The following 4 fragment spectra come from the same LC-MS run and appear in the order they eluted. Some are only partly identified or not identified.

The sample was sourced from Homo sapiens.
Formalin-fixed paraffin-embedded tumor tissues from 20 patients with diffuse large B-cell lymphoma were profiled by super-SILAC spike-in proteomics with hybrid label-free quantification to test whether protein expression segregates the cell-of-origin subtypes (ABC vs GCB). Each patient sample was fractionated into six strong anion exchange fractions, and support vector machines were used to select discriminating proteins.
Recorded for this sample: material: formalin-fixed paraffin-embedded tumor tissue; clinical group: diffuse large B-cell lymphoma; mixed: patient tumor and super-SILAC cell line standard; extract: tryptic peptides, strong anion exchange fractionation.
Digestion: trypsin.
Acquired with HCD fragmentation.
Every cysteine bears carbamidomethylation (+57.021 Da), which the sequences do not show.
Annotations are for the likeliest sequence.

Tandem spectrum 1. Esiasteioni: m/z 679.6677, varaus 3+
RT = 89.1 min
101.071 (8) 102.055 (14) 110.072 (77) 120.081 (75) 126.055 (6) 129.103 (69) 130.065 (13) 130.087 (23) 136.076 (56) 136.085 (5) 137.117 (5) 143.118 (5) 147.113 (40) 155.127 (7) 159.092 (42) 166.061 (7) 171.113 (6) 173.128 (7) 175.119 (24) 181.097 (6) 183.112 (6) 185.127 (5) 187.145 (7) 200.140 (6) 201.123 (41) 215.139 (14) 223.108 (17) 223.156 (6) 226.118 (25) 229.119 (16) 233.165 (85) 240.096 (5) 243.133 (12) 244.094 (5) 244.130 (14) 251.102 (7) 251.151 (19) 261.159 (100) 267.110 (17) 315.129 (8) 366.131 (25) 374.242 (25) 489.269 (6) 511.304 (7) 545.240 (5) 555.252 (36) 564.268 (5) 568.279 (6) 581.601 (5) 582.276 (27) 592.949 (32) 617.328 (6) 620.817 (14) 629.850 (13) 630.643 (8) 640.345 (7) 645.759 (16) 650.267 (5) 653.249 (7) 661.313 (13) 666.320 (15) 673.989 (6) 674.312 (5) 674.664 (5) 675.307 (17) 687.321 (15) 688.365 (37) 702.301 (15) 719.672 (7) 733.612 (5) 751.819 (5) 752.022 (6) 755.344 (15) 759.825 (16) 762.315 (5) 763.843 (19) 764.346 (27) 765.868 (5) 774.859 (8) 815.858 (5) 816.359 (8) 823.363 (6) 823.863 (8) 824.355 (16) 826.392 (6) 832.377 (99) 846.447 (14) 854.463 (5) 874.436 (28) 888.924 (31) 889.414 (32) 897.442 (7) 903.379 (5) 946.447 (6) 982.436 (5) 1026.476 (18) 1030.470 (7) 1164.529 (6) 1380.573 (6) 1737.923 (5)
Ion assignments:
  101.071 imm(Q)
  102.055 imm(E)
  110.072 imm(H)
  120.081 imm(F)
  129.103 y1-H2O
  130.087 y1-NH3
  147.113 y1
  159.092 imm(W)
  201.123 internal-DL-CO
  223.156 internal-IH-CO
  229.119 internal-DL
  233.165 a2
  244.094 internal-QD
  244.130 y2-NH3
  251.151 internal-IH
  261.159 b2
  267.110 internal-HE
  315.129 internal-AQD
  374.242 b3
  489.269 y4
  511.304 b4
  555.252 y13^3
  582.276 b9^2
  592.949 y14^3
  617.328 y5
  630.643 y15^3
  640.345 b5
  666.320 b10-H2O^2
  673.989 precursor-NH3^3
  675.307 b10^2
  688.365 y6
  755.344 y12-NH3^2
  763.843 y12^2
  764.346 y12^2 M+1
  765.868 b12-H2O^2
  774.859 b12^2
  823.363 b13-H2O^2
  823.863 b13-NH3^2
  832.377 b13^2
  874.436 y7
  888.924 b14^2
  897.442 b7
  1026.476 b8
Likeliest peptide: FLIHEQQ[Deamidated]EHWAQDLNK [0.65]; alternatively FLIHEQ[Deamidated]QEHWAQDLNK [0.35]
The peaks do not settle the modification site.

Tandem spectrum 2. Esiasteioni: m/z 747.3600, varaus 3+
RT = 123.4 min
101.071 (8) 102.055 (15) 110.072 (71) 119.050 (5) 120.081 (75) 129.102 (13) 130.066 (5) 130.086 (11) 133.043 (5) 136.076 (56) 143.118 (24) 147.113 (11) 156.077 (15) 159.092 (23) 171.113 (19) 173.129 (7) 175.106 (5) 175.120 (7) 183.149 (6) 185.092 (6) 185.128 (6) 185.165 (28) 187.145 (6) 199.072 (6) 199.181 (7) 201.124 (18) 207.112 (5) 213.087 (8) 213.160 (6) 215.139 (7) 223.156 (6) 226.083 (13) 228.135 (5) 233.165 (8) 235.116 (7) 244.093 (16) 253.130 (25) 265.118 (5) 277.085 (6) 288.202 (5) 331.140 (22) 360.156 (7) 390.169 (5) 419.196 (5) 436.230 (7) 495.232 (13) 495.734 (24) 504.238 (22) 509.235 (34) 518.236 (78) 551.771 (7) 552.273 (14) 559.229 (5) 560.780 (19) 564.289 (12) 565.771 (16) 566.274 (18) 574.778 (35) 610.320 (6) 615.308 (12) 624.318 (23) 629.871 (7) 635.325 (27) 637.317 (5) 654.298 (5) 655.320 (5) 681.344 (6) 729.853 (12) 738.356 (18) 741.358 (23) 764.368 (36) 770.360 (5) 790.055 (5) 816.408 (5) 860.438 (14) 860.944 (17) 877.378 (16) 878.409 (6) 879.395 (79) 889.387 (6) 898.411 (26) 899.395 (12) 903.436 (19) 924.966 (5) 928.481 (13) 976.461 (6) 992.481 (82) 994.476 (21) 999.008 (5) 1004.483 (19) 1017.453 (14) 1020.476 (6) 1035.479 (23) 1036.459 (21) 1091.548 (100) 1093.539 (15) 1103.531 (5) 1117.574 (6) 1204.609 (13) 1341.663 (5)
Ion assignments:
  101.071 imm(Q)
  102.055 a1
  110.072 imm(H)
  120.081 imm(F)
  175.120 y1
  185.165 internal-IV-CO
  213.160 internal-IV
  226.083 b2-H2O
  244.093 b2
  436.230 y3
  509.235 b8-H2O^2
  518.236 b8^2
  564.289 y4
  565.771 b9-H2O^2
  566.274 b9-NH3^2
  574.778 b9^2
  615.308 b10-H2O^2
  624.318 b10^2
  635.325 y5
  729.853 b12-NH3^2
  738.356 b12^2
  741.358 precursor-NH3^3
  764.368 y6
  860.438 y14^2
  860.944 y14^2 M+1
  879.395 y7
  898.411 b7
  924.966 y15^2
  992.481 y8
  1017.453 b8-H2O
  1035.479 b8
  1091.548 y9
Likeliest peptide: ENFEHIQHIVIDEAQNFR at M+1 [0.90]

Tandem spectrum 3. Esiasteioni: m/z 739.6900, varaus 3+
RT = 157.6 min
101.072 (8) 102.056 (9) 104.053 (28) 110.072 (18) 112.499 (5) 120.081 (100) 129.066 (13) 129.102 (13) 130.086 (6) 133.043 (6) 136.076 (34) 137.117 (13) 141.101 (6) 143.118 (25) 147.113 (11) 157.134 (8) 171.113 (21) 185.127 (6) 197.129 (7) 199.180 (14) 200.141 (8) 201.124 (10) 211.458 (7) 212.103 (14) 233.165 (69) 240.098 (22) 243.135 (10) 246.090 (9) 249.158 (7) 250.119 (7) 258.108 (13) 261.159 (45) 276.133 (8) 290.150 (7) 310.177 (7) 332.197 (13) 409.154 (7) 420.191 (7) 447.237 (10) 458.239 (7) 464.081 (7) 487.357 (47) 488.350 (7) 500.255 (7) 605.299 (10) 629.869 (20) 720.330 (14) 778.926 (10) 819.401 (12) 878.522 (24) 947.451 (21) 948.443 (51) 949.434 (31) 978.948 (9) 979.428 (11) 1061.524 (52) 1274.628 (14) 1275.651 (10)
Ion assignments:
  102.056 imm(E)
  104.053 imm(M)
  110.072 imm(H)
  120.081 imm(F)
  129.102 y1-H2O
  130.086 y1-NH3
  136.076 imm(Y)
  147.113 y1
  233.165 a2
  243.135 internal-IE
  246.090 internal-MN
  261.159 b2
  290.150 internal-FAA
  310.177 y2
  332.197 b3
  409.154 internal-NYM
  447.237 y3
  458.239 internal-MNVI
  500.255 b5-NH3
  605.299 y5
  720.330 y6
  819.401 y7
  948.443 y8
  1061.524 y9
  1274.628 y11
Likeliest peptide: LFAANYMMNVIEVDSAHYK at M+1 [0.60]; alternatively LFAAN[Deamidated]YMMNVIEVDSAHYK [0.25]
A deamidated peptide is hard to tell from a heavier isotope of the unmodified one.

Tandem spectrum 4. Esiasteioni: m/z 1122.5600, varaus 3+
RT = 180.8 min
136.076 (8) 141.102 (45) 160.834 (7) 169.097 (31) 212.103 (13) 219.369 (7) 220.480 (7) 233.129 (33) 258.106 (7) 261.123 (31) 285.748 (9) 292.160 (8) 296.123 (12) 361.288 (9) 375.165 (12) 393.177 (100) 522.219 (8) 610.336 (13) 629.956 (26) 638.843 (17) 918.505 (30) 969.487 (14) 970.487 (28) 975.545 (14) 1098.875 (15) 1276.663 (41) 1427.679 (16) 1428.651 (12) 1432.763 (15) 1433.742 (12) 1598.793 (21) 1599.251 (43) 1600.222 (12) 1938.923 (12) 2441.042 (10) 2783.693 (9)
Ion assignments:
  136.076 imm(Y)
  141.102 a2
  169.097 b2
  375.165 internal-PNY
  610.336 y11^2
  638.843 y12^2
  918.505 y8
  969.487 y18^2
  975.545 y9
  1276.663 y12
  1427.679 b14
  1432.763 y14
  1598.793 y30^2
Likeliest peptide: APPCSGSSITEIINPNYMGVGPFGPPMPLHVK at M+1 [0.50]; alternatively APPCSGSSITEIIN[Deamidated]PNYMGVGPFGPPMPLHVK [0.05]; alternatively none of these [0.45]